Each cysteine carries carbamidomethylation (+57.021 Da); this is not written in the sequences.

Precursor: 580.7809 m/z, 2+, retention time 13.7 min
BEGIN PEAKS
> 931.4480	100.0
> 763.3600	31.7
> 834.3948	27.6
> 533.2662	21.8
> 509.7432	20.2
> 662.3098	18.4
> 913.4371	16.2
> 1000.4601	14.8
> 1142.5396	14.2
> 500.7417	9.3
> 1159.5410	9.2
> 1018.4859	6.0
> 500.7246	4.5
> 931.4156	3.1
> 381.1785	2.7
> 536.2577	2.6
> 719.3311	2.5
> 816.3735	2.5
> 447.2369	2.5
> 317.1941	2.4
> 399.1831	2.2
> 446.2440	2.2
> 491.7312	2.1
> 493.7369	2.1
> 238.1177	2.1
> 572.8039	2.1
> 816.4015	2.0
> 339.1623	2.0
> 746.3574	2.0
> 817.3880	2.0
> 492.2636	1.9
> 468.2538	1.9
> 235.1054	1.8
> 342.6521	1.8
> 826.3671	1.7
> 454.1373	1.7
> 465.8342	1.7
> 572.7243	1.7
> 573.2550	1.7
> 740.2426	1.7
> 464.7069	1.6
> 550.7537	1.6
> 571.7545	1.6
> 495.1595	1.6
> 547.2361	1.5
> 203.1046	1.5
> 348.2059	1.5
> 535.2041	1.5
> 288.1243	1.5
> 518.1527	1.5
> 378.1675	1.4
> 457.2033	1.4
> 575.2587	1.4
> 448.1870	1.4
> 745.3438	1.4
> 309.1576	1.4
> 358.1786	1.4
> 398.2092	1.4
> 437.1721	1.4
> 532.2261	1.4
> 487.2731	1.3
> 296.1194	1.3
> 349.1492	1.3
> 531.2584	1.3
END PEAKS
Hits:
- AASPATESEAAR, 0.99
Monoisotopic mass: 1159.5469 Da
Error: +0.3 ppm
Intensity explained: 73%
Bonds covered: 7 of 11
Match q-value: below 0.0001
Residues whose order the peaks leave open: S8-E9, A10-R12
Identified fragments: 317.1941 is y3; 533.2662 is y5; 662.3098 is y6; 763.3600 is y7; 834.3948 is y8; 931.4480 is y9; 1018.4859 is y10; 509.7432 is y10(2+); 398.2092 is b5; 745.3438 is y7-H2O; 816.3735 is y8-H2O; 913.4371 is y9-H2O; 1000.4601 is y10-H2O; 500.7417 is y10-H2O(2+); 536.2577 is y11-H2O(2+); 309.1576 is b4-H2O; 826.3671 is b9-H2O

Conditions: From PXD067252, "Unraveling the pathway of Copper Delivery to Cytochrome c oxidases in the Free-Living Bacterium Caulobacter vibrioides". In terms of species, the sample is from Caulobacter vibrioides NA1000. Sample details: strain: NA1000; material: whole cells. Digestion enzyme: trypsin. The data come from timsTOF Pro.